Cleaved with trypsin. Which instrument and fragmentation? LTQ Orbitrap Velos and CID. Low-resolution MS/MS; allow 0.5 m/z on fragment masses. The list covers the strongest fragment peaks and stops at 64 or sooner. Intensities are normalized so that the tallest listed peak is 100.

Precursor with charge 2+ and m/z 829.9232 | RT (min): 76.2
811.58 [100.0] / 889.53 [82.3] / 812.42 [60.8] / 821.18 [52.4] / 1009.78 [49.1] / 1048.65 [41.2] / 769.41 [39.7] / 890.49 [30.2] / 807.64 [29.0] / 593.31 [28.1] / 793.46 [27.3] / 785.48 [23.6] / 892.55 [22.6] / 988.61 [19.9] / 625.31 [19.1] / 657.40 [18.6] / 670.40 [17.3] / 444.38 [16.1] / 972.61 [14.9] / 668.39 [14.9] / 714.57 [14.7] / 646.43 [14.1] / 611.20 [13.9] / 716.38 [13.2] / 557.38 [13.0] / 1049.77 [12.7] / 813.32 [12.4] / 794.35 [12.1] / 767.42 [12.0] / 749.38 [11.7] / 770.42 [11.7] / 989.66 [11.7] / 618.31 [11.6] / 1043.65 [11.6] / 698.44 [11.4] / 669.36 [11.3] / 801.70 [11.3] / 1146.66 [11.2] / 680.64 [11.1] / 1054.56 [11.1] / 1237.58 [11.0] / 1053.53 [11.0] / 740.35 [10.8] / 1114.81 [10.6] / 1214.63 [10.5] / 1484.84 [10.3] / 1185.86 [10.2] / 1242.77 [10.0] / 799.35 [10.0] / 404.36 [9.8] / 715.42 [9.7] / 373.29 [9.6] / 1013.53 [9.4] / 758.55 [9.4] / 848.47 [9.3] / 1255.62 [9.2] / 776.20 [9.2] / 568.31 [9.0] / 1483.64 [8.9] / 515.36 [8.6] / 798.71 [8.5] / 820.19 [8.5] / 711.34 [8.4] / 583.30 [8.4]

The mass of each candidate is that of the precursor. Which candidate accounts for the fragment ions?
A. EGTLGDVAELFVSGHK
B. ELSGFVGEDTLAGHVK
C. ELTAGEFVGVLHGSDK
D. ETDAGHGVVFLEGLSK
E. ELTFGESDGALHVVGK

ETDAGHGVVFLEGLSK, choice D. Count of matched b and y ions: 0 for A, 0 for B, 1 for C, 15 for D and 0 for E.

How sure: almost certain
Explained peaks: y4 404.36, y6 +LE 646.43, y7 +F 793.46, y8 +V 892.55, y10 +GV 1048.65, y12 +GH 1242.77, b6 611.20, b7 +G 668.39, b8 +V 767.42, b10 +VF 1013.53, b12 +LE 1255.62, y5-H2O 515.36, b6-H2O 593.31, b8-H2O 749.38, b9-H2O 848.47, b12-H2O 1237.58, a6 583.30, p-H2O++ 821.18, y7 iso1 794.35, y10 iso1 1049.77